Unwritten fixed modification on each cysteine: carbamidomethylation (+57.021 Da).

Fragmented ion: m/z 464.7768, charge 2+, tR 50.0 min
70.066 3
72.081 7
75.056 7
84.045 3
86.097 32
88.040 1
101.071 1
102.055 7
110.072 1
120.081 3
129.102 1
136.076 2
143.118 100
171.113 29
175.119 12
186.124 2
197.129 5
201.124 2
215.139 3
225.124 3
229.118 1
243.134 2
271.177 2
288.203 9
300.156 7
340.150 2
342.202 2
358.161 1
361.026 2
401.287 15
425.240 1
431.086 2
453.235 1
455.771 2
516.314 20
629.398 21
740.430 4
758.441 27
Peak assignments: y1 +R (175.12); y2 +L (288.20); y3 +L (401.29); y4 +D (516.31); y5 +L (629.40); y6 +E (758.44); b2 +GI (171.11); b3 +E (300.16); y2-NH3 (271.18); y6-H2O (740.43); a2 (143.12); p-H2O^2 (455.77); internal LD-CO (201.12); internal IE-CO (215.14); internal IE-H2O (225.12); internal LD (229.12); internal IE (243.13); internal ELD-H2O (340.15); internal LDL (342.20); internal ELD (358.16); imm(E-H2O) (84.05); imm(L/I) (86.10); imm(D) (88.04); imm(E) (102.06)
Best hit: GIELDLLR, probability 0.99
Chemical formula: C41H73N11O13 | Monoisotopic mass: 927.5389 Da | Intensity explained: 89% | Cleavages seen: 6 of 7 | Taxon: Cupriavidus necator | Precursor neutral mass: 927.539 Da | Order not fixed by the main ion series: G1-I2

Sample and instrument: The origin of the sample is Cupriavidus necator H16. Sample conditions: strain: H16 (DSM 428); genome: GCA_000009285.2; material: whole cells; setting: chemostat steady state; medium: minimal medium, ammonium limitation (fructose carbon source); dilution rate: 0.25 per hour. Proteolysis: trypsin. Recorded with HCD fragmentation (instrument: Q Exactive HF).